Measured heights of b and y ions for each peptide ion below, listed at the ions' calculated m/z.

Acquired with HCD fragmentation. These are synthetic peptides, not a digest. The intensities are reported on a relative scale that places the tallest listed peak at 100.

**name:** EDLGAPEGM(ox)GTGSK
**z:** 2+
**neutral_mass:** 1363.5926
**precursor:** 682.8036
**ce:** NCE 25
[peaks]
	245.077 [12] <b(2)>
	291.166 [2] <y(3)>
	358.161 [4] <b(3)>
	415.182 [5] <b(4)>
	440.197 [20] <y(9)++>
	449.235 [2] <y(5)>
	475.716 [4] <y(10)++>
	486.219 [22] <b(5)>
	560.769 [10] <y(12)++>
	653.292 [6] <y(7)>
	782.335 [2] <y(8)>
	879.388 [100] <y(9)>
	950.425 [7] <y(10)>
	1007.446 [18] <y(11)>
	1120.530 [2] <y(12)>

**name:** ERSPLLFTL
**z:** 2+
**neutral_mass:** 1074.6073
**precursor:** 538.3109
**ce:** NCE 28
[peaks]
	132.102 [14] <y(1)>
	233.150 [66] <y(2)>
	286.151 [2] <b(2)>
	348.706 [6] <b(6)++>
	373.183 [2] <b(3)>
	380.218 [7] <y(3)>
	422.240 [12] <b(7)++>
	472.764 [18] <b(8)++>
	583.320 [25] <b(5)>
	696.404 [92] <b(6)>
	843.472 [100] <b(7)>
	944.520 [19] <b(8)>

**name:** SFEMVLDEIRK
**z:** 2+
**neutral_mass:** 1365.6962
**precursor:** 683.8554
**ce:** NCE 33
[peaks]
	147.113 [3] <y(1)>
	235.108 [69] <b(2)>
	303.214 [7] <y(2)>
	364.150 [81] <b(3)>
	387.229 [2] <y(6)++>
	416.298 [16] <y(3)>
	436.764 [6] <y(7)++>
	495.191 [25] <b(4)>
	502.284 [9] <y(8)++>
	545.341 [26] <y(4)>
	566.805 [17] <y(9)++>
	594.259 [8] <b(5)>
	640.339 [6] <y(10)++>
	660.367 [46] <y(5)>
	707.343 [1] <b(6)>
	773.452 [100] <y(6)>
	872.520 [61] <y(7)>
	1003.560 [49] <y(8)>
	1132.603 [38] <y(9)>
	1220.598 [1] <b(10)>

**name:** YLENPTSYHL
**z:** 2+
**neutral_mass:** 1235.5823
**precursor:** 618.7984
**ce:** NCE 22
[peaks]
	269.161 [8] <y(2)>
	277.155 [75] <b(2)>
	359.182 [7] <y(6)++>
	406.197 [29] <b(3)>
	416.203 [2] <y(7)++>
	432.224 [7] <y(3)>
	480.725 [12] <y(8)++>
	519.256 [12] <y(4)>
	520.240 [32] <b(4)>
	537.267 [9] <y(9)++>
	553.251 [10] <b(9)++>
	617.293 [2] <b(5)>
	620.304 [6] <y(5)>
	717.357 [88] <y(6)>
	831.400 [56] <y(7)>
	960.442 [100] <y(8)>
	1073.526 [8] <y(9)>

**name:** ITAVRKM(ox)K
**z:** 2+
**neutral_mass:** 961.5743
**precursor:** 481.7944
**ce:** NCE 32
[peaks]
	147.113 [22] <y(1)>
	215.139 [31] <b(2)>
	286.176 [3] <b(3)>
	294.148 [8] <y(2)>
	339.210 [2] <y(5)++>
	374.729 [18] <y(6)++>
	385.245 [2] <b(4)>
	408.742 [3] <b(7)++>
	422.243 [4] <y(3)>
	425.252 [81] <y(7)++>
	541.346 [4] <b(5)>
	578.344 [10] <y(4)>
	669.441 [17] <b(6)>
	677.413 [20] <y(5)>
	748.450 [100] <y(6)>
	816.476 [6] <b(7)>
	849.497 [89] <y(7)>

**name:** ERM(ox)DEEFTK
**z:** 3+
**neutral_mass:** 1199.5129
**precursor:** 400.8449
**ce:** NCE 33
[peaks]
	147.113 [89] <y(1)>
	198.118 [5] <y(3)++>
	248.160 [100] <y(2)>
	286.151 [11] <b(2)>
	395.229 [62] <y(3)>
	433.186 [4] <b(3)>
	524.271 [26] <y(4)>
	548.213 [23] <b(4)>
	653.314 [5] <y(5)>
	677.256 [13] <b(5)>
	806.299 [4] <b(6)>

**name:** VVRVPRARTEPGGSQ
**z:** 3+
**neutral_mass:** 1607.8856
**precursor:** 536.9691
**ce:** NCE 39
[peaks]
	147.076 [100] <y(1)>
	199.144 [13] <b(2)>
	234.108 [34] <y(2)>
	291.130 [4] <y(3)>
	348.151 [3] <y(4)>
	354.237 [12] <b(6)++>
	355.245 [19] <b(3)>
	445.204 [29] <y(5)>
	454.314 [7] <b(4)>
	467.806 [6] <b(8)++>
	518.330 [3] <b(9)++>
	578.297 [6] <y(11)++>
	582.852 [12] <b(10)++>
	627.831 [11] <y(12)++>
	631.378 [3] <b(11)++>
	659.889 [12] <b(12)++>
	688.399 [22] <b(13)++>
	705.882 [2] <y(13)++>
	731.916 [8] <b(14)++>
	902.433 [4] <y(9)>

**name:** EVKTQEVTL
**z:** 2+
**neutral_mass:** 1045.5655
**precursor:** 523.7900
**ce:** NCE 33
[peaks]
	132.102 [47] <y(1)>
	229.118 [9] <b(2)>
	233.150 [100] <y(2)>
	586.320 [25] <b(5)>
	715.362 [42] <b(6)>
	814.430 [17] <b(7)>
	818.462 [13] <y(7)>
	915.478 [11] <b(8)>

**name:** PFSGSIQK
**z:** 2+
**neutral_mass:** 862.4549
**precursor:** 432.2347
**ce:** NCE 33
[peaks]
	147.113 [40] <y(1)>
	245.128 [33] <b(2)>
	275.171 [37] <y(2)>
	332.160 [11] <b(3)>
	388.255 [12] <y(3)>
	389.182 [5] <b(4)>
	475.287 [6] <y(4)>
	476.214 [16] <b(5)>
	532.309 [17] <y(5)>
	589.298 [3] <b(6)>
	619.341 [100] <y(6)>
	717.357 [3] <b(7)>
	766.409 [77] <y(7)>